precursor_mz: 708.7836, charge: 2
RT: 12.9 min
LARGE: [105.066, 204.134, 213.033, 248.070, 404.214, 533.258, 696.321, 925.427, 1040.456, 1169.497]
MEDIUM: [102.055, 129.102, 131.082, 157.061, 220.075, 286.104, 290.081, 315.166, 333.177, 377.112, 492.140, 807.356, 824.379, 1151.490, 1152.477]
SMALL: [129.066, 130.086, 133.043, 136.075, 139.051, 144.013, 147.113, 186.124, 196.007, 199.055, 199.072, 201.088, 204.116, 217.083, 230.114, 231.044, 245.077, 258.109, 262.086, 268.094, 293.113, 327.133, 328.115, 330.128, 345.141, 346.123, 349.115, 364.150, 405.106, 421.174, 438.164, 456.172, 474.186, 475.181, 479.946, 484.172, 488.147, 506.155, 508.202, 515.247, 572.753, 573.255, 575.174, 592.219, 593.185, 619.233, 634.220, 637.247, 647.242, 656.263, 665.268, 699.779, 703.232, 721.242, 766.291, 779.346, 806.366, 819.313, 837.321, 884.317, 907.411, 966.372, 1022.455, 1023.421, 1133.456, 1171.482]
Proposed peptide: SC(cam)EDTQYEAEGK (near certain)
Modified residues: carbamidomethylation on C2 | Theoretical neutral mass: 1415.5511 Da | Mass error: +1.1 ppm | Bonds covered: 11 of 11 | Protein: Uncharacterized protein (NEZAVI_LOCUS5994, A0A9P0MLB3) | Protein positions: 1698-1709 | Species: Nezara viridula
Fragment assignments: 102.055 is Imm-E; 129.102 is y1-H2O; 130.086 is y1-NH3; 133.043 is Imm-C(cam); 136.075 is Imm-Y; 147.113 is y1; 186.124 is y2-H2O; 199.072 is int(DT-H2O); 201.088 is int(EA); 204.134 is y2; 217.083 is int(DT); 220.075 is a2; 230.114 is int(TQ); 245.077 is int(ED); 248.070 is b2; 258.109 is int(AEG); 262.086 is int(C(cam)E-CO); 290.081 is int(C(cam)E); 293.113 is int(YE); 315.166 is y3-H2O; 327.133 is int(DTQ-H2O); 328.115 is int(EDT-H2O); 330.128 is int(EAE); 333.177 is y3; 345.141 is int(DTQ); 346.123 is int(EDT); 349.115 is a3; 364.150 is int(YEA); 377.112 is b3; 404.214 is y4; 405.106 is int(C(cam)ED); 421.174 is int(QYE); 474.186 is int(EDTQ); 492.140 is b4; 506.155 is int(C(cam)EDT); 508.202 is int(DTQY); 515.247 is y5-H2O; 533.258 is y5; 575.174 is b5-H2O; 593.185 is b5; 656.263 is y11-H2O^2; 665.268 is y11^2; 696.321 is y6; 699.779 is precursor-H2O^2; 703.232 is b6-H2O; 721.242 is b6; 806.366 is y7-H2O; 807.356 is y7-NH3; 824.379 is y7; 884.317 is b7; 907.411 is y8-H2O; 925.427 is y8; 1023.421 is y9-NH3; 1040.456 is y9; 1151.490 is y10-H2O; 1152.477 is y10-NH3; 1169.497 is y10

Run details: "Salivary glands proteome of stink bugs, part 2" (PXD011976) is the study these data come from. The sample material stems from Nezara viridula. Conditions of this sample: material: salivary glands; sex and stage: mature female; extract: soluble protein extract, trypsin digest. The peptides result from digestion with trypsin. Spectrometer: Q Exactive Plus.